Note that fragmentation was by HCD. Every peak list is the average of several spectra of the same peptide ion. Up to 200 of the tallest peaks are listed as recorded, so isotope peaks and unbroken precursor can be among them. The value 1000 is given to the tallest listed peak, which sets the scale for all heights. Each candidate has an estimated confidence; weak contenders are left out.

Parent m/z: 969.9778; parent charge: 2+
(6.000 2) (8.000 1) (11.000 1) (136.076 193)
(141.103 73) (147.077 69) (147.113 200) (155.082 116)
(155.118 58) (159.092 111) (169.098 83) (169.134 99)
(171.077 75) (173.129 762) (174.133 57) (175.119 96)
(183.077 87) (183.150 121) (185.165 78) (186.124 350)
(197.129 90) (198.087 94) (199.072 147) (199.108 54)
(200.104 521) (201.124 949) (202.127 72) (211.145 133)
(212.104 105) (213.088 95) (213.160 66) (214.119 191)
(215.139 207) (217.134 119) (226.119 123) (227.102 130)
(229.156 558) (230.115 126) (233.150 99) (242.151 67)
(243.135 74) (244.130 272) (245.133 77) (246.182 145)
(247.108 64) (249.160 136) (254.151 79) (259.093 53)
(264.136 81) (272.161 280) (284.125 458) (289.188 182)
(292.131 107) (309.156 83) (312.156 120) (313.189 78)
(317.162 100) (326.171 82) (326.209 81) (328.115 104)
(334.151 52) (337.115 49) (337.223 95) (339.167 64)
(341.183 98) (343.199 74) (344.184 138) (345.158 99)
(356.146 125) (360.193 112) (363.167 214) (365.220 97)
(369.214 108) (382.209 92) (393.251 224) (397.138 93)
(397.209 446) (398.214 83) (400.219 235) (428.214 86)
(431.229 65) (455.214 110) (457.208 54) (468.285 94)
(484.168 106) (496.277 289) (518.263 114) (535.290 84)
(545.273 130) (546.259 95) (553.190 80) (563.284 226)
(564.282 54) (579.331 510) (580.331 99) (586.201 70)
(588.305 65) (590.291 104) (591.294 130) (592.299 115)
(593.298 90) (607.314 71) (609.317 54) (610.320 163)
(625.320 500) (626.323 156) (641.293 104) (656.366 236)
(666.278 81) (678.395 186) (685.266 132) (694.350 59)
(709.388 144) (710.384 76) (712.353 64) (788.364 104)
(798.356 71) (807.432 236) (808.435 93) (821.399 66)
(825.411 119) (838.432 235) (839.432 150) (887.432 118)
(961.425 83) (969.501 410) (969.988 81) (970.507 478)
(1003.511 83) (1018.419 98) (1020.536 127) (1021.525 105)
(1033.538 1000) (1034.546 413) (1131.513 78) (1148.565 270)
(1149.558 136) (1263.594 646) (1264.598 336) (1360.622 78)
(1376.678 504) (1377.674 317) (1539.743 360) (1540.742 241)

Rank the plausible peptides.
SLAQYIDDPEEVWFVK - 99%

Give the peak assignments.
1033.54 -> y8; 201.12 -> b2; 173.13 -> a2; 1263.59 -> y10; 229.16 -> y2-NH3; 200.10 -> int. AQ; 579.33 -> y4; 1376.68 -> y11; 1034.55 -> y8 iso1; 1539.74 -> y12; 1264.60 -> y10 iso1; 1377.67 -> y11 iso1; 272.16 -> b3; 1148.57 -> y9; 1540.74 -> y12 iso1; 400.22 -> b4; 563.28 -> b5; 393.25 -> y3; 363.17 -> int. AQY; 147.11 -> y1; 136.08 -> immonium Y; 678.40 -> y5; 246.18 -> y2; 1149.56 -> y9 iso1; 227.10 -> int. PE; 545.27 -> b5-H2O; 356.15 -> int. PEE; 159.09 -> immonium W; 455.21 -> int. PEEV; 292.13 -> int. QY; 788.36 -> int. PEEVWF; 641.29 -> int. PEEVW; 328.12 -> int. DDP; 580.33 -> y4 iso1; 546.26 -> b5-NH3; 213.09 -> int. DP; 382.21 -> b4-H2O; 535.29 -> a5; 264.14 -> int. QY-CO; 969.99 -> precursor++; 254.15 -> b3-H2O; 1360.62 -> b12; 313.19 -> int. LAQ; 202.13 -> b2 iso1; 174.13 -> a2 iso1; 564.28 -> b5 iso1; 199.11 -> int. PE-CO; 259.09 -> int. EE; 334.15 -> int. WF

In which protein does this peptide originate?
Uncharacterized chaperone protein YegD (yegD, P36928), residues 92 to 107.

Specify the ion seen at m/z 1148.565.
Peak m/z 1148.565 -> y9: the last 9 residues (DPEEVWFVK), charge 1+.

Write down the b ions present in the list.
b2, b3, b4, b5 and b12.